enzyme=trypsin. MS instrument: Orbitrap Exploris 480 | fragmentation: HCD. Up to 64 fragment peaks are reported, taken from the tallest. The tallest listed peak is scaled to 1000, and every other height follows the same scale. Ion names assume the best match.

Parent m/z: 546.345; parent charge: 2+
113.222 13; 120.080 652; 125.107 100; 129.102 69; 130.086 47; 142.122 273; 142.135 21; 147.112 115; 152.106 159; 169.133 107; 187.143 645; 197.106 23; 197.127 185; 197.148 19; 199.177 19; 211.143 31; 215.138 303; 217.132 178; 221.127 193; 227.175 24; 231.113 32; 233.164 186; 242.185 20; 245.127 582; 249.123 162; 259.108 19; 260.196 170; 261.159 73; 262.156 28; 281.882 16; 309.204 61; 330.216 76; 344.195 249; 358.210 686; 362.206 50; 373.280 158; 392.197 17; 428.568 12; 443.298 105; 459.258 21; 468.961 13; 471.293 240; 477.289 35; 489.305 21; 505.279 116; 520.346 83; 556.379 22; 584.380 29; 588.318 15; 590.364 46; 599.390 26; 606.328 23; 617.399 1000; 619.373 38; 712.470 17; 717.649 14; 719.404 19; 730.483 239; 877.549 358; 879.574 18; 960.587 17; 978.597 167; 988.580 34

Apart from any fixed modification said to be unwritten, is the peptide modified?
The answer is no.

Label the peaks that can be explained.
147.11 [y_1], 260.20 [y_2], 373.28 [y_3], 520.35 [y_4], 617.40 [y_5], 309.20 [y_5(2+)], 730.48 [y_6], 877.55 [y_7], 978.60 [y_8], 215.14 [b_2], 362.21 [b_3], 719.40 [b_6], 129.10 [y_1-H2O], 130.09 [y_1-NH3], 242.19 [y_2-H2O], 960.59 [y_8-H2O], 197.13 [b_2-H2O], 344.20 [b_3-H2O], 187.14 [a_2], 199.18 [internal IL-CO], 211.14 [internal LP], 217.13 [internal PF-CO], 221.13 [internal TF-CO], 227.18 [internal IL], 231.11 [internal TF-H2O], 233.16 [internal FL-CO], 245.13 [internal PF], 249.12 [internal TF], 261.16 [internal FL], 358.21 [internal FLP], 459.26 [internal TFLP], 471.29 [internal LPFI], 505.28 [internal FLPF], 120.08 [immonium F]

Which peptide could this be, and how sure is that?
#1 LTFLPFILK, 0.99

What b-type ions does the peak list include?
b2, b3 and b6.

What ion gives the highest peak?
m/z 617.399: y_5, the last 5 residues (PFILK), charge 1+.

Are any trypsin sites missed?
Missed cleavages: none.